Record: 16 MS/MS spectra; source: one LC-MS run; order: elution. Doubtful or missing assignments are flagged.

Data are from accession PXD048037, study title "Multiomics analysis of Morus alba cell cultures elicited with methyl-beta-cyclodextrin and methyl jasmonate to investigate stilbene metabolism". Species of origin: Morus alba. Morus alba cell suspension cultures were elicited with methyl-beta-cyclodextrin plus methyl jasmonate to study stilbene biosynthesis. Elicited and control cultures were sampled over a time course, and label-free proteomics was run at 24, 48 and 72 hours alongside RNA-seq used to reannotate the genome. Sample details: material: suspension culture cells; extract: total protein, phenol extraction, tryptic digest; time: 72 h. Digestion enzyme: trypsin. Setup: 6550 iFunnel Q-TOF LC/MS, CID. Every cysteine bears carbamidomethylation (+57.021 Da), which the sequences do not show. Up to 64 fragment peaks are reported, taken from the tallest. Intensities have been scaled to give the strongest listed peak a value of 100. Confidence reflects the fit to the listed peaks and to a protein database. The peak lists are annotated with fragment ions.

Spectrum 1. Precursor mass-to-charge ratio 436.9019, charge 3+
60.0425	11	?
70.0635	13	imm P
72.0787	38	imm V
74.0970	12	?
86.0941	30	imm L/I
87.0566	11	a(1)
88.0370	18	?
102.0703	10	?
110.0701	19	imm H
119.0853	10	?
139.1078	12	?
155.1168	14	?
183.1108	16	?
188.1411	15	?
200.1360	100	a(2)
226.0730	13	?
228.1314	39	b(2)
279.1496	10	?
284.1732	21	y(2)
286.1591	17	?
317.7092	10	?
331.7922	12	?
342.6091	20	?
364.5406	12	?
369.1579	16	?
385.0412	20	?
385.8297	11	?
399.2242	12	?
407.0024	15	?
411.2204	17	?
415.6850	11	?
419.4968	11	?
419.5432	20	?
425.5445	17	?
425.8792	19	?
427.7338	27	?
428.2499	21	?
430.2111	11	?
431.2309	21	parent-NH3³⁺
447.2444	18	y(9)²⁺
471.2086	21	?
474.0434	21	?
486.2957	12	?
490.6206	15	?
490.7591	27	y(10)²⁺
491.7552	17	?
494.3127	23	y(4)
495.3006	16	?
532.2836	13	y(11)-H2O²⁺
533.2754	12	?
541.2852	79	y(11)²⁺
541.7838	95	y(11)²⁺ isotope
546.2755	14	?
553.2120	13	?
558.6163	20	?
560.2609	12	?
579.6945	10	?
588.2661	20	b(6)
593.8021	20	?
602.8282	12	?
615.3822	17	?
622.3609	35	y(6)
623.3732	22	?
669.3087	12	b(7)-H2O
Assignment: NLTSDGVGAPIHK (99%)
Formula: C56H93N17O19
Monoisotopic mass: 1307.6834 Da
Error: +0.4 ppm
Matched intensity: 47%
Measured neutral mass: 1307.684 Da

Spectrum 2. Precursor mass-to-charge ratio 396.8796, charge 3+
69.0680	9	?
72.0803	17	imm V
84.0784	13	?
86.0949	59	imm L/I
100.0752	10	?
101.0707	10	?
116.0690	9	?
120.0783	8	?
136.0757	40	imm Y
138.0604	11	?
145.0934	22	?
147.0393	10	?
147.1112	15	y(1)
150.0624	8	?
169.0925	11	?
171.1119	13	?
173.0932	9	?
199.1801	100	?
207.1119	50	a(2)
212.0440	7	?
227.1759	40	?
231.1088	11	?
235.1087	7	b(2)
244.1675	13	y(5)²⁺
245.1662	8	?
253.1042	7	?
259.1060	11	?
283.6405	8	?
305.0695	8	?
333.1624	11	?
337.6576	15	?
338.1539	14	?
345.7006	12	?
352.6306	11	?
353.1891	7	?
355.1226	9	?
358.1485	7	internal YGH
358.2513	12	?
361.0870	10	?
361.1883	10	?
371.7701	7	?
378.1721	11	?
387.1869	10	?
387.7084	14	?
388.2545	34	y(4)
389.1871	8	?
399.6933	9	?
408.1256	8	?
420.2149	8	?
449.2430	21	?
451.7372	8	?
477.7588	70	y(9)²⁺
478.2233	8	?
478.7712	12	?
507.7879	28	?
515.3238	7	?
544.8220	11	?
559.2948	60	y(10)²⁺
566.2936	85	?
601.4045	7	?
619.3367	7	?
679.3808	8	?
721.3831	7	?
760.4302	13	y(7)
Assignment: AYGHCLVAGIK (98%)
Formula: C53H85N15O14S
Monoisotopic mass: 1187.6121 Da
Error: +4.1 ppm
Matched intensity: 34%
Measured neutral mass: 1187.617 Da

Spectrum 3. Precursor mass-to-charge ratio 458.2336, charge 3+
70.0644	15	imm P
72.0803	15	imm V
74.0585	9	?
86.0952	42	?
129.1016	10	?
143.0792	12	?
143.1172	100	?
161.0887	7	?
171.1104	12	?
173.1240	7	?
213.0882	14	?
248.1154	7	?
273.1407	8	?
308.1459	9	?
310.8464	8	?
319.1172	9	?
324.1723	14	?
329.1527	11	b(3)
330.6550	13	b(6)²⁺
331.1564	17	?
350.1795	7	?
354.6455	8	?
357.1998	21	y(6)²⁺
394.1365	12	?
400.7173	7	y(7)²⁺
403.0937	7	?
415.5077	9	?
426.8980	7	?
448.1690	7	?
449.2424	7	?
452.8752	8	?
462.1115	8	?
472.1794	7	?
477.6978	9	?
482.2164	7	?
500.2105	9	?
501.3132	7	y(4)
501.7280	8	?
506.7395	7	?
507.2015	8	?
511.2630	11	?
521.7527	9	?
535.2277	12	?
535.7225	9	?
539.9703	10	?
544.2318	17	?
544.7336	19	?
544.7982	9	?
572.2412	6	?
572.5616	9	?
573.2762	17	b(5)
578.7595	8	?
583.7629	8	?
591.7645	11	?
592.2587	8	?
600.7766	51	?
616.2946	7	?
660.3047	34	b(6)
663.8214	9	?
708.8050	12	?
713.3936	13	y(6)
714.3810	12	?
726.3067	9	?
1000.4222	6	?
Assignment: DRGPFSPDQVVR (90%)
Formula: C59H93N19O19
Monoisotopic mass: 1371.6895 Da
Error: -7.7 ppm
Matched intensity: 19%
Measured neutral mass: 1371.679 Da

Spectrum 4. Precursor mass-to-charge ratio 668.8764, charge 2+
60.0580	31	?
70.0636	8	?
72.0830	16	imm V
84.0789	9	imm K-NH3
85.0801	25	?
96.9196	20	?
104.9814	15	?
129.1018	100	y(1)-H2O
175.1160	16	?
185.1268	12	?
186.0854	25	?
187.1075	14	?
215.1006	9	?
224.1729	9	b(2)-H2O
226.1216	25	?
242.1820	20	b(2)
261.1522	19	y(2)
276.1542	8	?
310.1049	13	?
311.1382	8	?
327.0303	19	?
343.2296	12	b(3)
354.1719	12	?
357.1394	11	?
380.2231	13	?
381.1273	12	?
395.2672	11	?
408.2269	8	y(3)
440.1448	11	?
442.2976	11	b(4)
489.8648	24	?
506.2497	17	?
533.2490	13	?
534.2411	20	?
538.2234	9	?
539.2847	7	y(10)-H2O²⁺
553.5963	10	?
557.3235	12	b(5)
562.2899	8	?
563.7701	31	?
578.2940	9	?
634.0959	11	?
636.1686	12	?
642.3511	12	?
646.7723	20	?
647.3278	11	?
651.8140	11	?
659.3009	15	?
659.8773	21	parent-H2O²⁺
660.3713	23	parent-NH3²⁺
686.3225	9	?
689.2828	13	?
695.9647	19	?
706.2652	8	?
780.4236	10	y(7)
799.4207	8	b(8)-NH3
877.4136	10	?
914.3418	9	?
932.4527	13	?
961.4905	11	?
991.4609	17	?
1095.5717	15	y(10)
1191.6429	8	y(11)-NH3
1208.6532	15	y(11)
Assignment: KITVDSATLFNK (99%)
Formula: C60H101N15O19
Monoisotopic mass: 1335.7398 Da
Error: -1.2 ppm
Matched intensity: 33%
Measured neutral mass: 1335.738 Da

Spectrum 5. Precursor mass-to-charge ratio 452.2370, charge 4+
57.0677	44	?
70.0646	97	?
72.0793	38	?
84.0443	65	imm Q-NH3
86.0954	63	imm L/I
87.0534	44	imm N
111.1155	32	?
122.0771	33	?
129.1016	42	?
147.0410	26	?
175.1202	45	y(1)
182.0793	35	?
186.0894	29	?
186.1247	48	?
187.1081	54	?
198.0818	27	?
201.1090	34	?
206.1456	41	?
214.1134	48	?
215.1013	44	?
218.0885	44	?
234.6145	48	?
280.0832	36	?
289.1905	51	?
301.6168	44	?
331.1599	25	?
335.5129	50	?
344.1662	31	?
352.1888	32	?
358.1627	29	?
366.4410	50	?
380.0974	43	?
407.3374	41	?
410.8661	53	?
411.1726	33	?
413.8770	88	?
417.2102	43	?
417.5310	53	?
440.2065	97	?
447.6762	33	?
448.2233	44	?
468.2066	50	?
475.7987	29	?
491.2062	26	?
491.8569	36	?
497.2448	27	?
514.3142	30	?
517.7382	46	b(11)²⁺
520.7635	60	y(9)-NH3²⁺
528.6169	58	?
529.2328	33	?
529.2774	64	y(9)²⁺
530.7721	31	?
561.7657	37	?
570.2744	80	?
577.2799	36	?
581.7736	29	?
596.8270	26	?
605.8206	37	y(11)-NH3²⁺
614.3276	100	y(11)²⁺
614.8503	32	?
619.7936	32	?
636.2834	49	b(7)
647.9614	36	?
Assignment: GAHQGQGLGNNFLSHIR (90%)
Formula: C77H120N28O23
Monoisotopic mass: 1804.9081 Da
Error: +6.0 ppm
Matched intensity: 20%
Measured neutral mass: 1804.919 Da

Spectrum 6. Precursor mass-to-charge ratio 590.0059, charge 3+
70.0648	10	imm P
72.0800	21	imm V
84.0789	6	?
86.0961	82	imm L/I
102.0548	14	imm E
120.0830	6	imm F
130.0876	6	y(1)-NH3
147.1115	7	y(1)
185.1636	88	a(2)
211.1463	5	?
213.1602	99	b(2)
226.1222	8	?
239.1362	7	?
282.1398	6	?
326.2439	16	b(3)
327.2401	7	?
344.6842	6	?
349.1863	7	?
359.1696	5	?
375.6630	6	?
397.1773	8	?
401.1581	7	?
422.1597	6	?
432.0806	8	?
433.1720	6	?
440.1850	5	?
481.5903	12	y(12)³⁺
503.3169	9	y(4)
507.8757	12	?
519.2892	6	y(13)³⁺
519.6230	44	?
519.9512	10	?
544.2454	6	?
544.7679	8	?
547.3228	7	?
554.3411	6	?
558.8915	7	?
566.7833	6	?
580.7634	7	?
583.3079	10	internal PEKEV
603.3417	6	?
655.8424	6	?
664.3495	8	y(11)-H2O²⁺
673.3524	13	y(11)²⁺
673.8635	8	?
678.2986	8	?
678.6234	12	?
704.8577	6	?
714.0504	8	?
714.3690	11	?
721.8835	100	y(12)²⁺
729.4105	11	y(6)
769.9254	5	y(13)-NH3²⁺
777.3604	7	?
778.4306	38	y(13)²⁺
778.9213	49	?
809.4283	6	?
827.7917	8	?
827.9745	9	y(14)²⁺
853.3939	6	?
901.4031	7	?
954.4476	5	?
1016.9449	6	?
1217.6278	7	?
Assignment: LVLPQFNNLPEKEVK (99%)
Formula: C82H134N20O23
Monoisotopic mass: 1766.9931 Da
Error: +1.6 ppm
Matched intensity: 60%
Measured neutral mass: 1766.996 Da

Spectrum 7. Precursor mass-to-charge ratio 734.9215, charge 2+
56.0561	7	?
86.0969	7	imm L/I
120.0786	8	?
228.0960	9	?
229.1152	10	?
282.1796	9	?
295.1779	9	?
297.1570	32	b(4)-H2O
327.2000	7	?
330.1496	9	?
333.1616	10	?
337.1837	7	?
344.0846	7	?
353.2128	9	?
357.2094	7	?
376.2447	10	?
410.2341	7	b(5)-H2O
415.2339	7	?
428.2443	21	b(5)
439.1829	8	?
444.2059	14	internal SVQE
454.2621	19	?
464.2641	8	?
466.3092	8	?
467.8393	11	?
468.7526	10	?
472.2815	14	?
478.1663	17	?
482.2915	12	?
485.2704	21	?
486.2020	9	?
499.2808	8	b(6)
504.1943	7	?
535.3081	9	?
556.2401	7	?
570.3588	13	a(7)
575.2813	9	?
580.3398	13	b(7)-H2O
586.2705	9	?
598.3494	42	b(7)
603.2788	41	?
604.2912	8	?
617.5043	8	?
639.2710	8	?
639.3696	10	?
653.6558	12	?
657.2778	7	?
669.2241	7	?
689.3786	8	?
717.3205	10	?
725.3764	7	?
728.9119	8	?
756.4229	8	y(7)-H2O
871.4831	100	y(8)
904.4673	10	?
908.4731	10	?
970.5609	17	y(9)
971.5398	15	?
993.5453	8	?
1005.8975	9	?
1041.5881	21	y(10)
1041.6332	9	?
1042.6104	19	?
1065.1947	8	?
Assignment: LGGSLAVPSVQELAK (60%); something else (40%)
Measured neutral mass: 1467.828 Da

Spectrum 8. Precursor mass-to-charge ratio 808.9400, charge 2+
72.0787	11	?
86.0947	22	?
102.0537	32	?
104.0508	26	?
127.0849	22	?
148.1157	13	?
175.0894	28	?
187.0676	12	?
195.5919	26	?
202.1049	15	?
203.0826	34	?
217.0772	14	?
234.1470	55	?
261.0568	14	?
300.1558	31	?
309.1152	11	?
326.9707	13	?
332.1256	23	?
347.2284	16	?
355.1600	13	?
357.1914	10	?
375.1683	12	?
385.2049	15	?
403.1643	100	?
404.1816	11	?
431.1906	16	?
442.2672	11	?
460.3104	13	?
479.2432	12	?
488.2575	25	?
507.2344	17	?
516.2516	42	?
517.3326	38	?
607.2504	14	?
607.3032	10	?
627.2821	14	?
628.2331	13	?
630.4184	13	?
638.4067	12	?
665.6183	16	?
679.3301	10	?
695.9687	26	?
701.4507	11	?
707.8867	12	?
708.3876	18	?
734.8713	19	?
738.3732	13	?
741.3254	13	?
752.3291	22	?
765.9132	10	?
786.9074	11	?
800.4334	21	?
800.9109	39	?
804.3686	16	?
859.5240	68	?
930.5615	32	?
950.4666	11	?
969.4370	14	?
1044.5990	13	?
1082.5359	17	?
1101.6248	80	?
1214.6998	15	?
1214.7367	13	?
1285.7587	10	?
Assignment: unidentified
Measured neutral mass: 1615.865 Da

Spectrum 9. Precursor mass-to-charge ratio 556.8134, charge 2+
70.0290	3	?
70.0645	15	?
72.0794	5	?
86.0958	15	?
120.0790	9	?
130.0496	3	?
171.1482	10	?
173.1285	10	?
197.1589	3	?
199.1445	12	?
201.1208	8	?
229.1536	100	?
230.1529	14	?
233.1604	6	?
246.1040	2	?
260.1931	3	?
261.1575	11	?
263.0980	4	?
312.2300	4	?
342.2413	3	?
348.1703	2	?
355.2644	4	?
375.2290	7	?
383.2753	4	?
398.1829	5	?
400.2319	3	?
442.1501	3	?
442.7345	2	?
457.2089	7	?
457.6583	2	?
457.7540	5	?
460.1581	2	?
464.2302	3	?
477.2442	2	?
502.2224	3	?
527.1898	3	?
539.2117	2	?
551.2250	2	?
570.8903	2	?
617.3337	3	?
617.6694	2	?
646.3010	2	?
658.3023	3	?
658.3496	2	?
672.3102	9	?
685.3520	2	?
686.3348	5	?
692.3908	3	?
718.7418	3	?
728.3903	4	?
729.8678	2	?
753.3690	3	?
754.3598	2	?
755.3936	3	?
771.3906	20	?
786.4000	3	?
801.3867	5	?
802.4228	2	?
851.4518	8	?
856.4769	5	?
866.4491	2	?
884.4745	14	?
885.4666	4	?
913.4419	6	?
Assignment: no peptide assigned
Measured neutral mass: 1111.612 Da

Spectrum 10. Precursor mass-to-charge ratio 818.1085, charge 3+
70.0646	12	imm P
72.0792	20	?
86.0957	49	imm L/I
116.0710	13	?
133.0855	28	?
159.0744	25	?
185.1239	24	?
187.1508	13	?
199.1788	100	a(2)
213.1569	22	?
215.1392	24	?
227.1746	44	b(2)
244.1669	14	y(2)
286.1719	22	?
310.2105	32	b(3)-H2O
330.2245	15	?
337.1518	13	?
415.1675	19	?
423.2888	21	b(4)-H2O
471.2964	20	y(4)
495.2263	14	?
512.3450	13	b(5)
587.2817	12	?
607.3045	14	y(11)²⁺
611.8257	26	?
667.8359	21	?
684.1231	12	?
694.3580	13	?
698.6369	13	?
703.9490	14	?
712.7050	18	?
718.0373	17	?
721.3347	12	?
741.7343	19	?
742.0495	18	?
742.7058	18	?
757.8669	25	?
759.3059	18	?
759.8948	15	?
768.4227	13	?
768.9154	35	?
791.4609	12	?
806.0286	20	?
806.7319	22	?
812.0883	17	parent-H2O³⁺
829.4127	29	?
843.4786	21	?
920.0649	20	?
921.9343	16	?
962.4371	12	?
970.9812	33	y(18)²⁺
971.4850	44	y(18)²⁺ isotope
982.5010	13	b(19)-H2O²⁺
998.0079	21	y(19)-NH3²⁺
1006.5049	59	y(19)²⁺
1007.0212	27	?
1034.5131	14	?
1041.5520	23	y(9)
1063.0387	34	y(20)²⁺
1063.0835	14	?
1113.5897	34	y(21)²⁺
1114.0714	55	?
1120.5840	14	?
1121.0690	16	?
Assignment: LITIAGNINESLGDGRLEDINPK (90%)
Formula: C105H178N30O37
Monoisotopic mass: 2451.2969 Da
Error: +2.8 ppm
Matched intensity: 41%
Measured neutral mass: 2451.304 Da

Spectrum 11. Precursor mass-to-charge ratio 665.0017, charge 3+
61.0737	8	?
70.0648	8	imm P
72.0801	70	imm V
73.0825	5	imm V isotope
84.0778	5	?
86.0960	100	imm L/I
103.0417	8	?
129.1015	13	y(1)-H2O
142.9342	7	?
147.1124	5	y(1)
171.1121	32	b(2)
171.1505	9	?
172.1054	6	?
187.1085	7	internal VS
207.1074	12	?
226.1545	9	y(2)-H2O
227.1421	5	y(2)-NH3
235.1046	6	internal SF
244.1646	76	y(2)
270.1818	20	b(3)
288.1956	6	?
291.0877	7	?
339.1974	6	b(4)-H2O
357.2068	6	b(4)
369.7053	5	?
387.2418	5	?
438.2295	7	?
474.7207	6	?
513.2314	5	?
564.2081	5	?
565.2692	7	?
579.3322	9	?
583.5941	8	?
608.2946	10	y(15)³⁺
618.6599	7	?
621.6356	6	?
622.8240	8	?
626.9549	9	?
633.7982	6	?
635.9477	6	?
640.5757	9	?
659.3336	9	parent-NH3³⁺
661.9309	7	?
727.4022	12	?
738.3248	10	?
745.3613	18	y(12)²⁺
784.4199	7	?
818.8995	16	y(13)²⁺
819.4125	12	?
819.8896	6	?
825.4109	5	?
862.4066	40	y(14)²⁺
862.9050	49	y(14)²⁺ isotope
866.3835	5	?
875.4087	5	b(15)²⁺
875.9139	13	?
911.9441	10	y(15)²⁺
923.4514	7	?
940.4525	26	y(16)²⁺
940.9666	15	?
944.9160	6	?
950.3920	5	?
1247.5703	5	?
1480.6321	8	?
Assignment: LGVSFDMDQIQMIRDPK (90%)
Formula: C86H141N23O27S2
Monoisotopic mass: 1991.9809 Da
Error: +1.2 ppm
Matched intensity: 65%
Measured neutral mass: 1991.983 Da

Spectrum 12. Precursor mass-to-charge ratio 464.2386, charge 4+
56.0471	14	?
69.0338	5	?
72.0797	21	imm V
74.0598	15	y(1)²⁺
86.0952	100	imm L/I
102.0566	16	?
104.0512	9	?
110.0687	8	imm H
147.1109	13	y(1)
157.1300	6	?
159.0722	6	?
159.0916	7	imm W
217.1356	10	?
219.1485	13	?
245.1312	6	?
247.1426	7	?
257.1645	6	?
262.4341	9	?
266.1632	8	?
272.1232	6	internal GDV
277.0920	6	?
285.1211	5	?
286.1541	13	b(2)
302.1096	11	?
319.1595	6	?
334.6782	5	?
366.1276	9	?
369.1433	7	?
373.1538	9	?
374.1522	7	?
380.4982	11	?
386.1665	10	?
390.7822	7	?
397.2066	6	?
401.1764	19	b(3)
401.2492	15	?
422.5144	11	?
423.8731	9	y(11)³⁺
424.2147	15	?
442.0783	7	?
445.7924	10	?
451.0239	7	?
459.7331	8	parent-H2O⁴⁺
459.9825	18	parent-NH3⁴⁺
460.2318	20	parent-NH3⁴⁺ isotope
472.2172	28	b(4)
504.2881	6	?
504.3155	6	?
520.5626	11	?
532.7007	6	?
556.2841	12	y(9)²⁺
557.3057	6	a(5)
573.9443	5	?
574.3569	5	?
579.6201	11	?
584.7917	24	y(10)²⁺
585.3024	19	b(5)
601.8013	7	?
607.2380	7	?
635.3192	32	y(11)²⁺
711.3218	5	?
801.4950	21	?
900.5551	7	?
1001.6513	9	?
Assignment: VWDALTGDVLHSFEHK (90%)
Formula: C85H124N22O25
Monoisotopic mass: 1852.9108 Da
Error: +7.8 ppm
Matched intensity: 50%
Measured neutral mass: 1852.925 Da

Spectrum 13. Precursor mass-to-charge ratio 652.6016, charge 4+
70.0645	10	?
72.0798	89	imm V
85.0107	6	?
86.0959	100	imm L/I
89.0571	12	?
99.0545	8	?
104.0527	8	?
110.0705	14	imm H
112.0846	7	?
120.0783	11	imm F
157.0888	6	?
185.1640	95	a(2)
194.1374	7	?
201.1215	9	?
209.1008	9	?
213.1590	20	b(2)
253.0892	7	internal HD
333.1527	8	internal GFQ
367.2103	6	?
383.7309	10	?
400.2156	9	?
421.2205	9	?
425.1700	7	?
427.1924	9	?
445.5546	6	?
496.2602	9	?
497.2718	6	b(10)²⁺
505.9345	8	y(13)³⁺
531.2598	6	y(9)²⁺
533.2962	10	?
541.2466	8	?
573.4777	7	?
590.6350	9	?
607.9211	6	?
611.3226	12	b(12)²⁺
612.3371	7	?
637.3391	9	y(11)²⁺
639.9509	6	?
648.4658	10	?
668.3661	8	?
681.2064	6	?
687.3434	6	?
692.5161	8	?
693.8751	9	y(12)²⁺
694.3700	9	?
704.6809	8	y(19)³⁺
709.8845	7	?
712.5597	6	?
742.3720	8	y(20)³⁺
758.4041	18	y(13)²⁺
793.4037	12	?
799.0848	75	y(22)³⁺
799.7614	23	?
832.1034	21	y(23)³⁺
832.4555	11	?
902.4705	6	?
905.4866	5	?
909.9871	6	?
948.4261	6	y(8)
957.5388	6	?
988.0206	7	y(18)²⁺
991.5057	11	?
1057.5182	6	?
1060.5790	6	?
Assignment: LVGLLHDTGSVEIVILCHGFQATK (90%)
Formula: C117H191N31O34S
Monoisotopic mass: 2606.3890 Da
Error: -4.5 ppm
Matched intensity: 61%
Measured neutral mass: 2606.377 Da

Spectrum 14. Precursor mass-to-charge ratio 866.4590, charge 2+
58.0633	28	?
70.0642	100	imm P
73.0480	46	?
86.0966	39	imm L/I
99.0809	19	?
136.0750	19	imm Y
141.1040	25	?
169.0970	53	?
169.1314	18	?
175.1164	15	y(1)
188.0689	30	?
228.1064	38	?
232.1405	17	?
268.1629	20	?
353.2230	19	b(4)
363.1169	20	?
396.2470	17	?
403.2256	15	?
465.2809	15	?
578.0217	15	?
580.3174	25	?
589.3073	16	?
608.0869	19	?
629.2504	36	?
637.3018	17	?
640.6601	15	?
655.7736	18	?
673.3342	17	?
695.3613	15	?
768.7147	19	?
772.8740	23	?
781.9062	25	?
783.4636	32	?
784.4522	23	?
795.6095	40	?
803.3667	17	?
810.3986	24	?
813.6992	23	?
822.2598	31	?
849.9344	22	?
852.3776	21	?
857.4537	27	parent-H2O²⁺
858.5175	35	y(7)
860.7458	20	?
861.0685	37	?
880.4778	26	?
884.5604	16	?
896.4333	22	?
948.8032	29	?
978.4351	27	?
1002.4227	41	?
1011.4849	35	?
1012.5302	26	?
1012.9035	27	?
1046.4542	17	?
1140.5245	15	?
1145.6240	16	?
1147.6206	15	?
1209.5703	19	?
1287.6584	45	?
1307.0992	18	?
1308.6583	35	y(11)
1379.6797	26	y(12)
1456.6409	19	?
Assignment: LPAAADDGYSALLWLR (90%)
Formula: C80H122N20O23
Monoisotopic mass: 1730.8992 Da
Error: +2.5 ppm
Matched intensity: 19%
Measured neutral mass: 1730.903 Da

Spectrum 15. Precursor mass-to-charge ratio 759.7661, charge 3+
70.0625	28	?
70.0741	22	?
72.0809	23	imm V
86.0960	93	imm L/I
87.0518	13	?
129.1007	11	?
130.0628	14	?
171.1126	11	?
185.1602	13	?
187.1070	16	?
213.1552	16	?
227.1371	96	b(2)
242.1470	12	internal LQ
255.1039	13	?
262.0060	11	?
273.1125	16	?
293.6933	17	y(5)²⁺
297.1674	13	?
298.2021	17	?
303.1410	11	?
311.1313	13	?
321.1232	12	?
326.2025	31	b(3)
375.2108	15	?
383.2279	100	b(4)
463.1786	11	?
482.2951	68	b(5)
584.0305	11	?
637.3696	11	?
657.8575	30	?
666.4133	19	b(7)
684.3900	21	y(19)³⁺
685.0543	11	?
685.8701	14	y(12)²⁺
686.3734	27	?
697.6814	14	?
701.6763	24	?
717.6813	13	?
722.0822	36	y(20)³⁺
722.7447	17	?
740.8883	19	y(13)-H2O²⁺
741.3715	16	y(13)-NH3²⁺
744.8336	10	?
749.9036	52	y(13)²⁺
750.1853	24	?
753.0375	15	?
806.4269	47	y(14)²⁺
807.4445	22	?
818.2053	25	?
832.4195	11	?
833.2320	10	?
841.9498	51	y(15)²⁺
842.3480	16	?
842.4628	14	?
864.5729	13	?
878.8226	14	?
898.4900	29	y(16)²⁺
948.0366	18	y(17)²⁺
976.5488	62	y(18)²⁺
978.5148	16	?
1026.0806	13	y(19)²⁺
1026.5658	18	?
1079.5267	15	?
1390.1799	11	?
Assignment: (ac)-ALVGVLALQGSFNEHIAALRR (90%)
Formula: C102H169N31O28
Monoisotopic mass: 2276.2753 Da
Error: +0.5 ppm
Matched intensity: 55%
Measured neutral mass: 2276.276 Da

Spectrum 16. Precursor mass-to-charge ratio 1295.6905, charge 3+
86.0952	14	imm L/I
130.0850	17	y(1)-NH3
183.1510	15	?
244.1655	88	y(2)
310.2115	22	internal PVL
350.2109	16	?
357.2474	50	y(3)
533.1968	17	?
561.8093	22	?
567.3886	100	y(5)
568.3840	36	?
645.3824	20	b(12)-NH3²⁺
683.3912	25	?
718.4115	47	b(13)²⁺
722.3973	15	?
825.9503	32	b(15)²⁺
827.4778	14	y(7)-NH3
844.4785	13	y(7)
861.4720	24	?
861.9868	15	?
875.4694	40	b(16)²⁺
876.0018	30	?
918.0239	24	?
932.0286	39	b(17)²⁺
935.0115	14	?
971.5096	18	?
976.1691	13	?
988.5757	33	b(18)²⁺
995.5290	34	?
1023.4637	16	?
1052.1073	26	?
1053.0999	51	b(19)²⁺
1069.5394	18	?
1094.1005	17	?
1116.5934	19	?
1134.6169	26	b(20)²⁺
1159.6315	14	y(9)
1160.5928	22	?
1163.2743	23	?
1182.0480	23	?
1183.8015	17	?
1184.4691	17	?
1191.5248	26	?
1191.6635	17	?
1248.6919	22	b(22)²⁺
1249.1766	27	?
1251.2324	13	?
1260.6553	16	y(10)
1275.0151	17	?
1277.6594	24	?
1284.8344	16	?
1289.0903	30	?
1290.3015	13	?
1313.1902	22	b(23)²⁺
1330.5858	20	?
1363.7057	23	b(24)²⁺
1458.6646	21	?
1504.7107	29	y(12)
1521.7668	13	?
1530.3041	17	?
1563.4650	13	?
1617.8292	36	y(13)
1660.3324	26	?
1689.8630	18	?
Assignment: VPVLVHHDKPLAESQVILEYIDETWENYPILPK (90%)
Formula: C182H278N42O52
Monoisotopic mass: 3884.0400 Da
Error: +2.5 ppm
Matched intensity: 48%
Measured neutral mass: 3884.050 Da